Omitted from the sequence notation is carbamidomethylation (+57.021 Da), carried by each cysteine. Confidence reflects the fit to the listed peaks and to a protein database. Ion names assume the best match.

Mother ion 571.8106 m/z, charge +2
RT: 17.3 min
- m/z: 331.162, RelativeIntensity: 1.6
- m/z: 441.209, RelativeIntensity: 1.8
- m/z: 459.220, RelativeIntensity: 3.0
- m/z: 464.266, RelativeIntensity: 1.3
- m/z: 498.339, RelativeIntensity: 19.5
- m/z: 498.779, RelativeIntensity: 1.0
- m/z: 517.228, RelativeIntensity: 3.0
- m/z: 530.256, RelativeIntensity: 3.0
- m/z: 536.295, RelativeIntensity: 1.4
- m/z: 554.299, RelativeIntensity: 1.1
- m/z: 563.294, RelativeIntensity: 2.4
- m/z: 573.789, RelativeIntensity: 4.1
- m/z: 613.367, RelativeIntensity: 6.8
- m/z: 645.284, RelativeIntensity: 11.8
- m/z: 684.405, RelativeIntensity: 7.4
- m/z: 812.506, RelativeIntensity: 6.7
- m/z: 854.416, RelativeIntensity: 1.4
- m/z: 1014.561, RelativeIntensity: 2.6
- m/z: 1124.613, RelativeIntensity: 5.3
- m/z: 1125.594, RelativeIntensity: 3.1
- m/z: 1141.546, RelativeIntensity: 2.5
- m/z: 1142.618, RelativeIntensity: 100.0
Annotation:
331.162  SDK internal
441.209  b5-H2O
459.220  b5
464.266  y8(2+)
498.339  y4
498.779  y9-H2O(2+)
530.256  b6
536.295  y10(2+)
563.294  parent-NH3(2+)
613.367  y5
645.284  b7
684.405  y6
812.506  y7
1014.561  y9
1142.618  parent
Interpretation: AGSDKADPLIR (99%)
Modifications: none
Formula: C48H83N15O17
Calculated mass: 1141.6091 Da
Error: -2.2 ppm
Explained intensity: 89%
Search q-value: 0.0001
Source protein: Beta-barrel assembly machine (BAM) protein BamF (bamF, A0A0H3C6G4)
Residues: 99-109
Precursor neutral mass: 1141.607 Da

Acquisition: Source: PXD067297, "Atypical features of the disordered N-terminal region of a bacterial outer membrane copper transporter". The biological material was derived from Caulobacter vibrioides NA1000. Recorded for this sample: strain: NA1000; medium: PYE. Protein digestion was performed with trypsin. Source instrument: timsTOF Pro.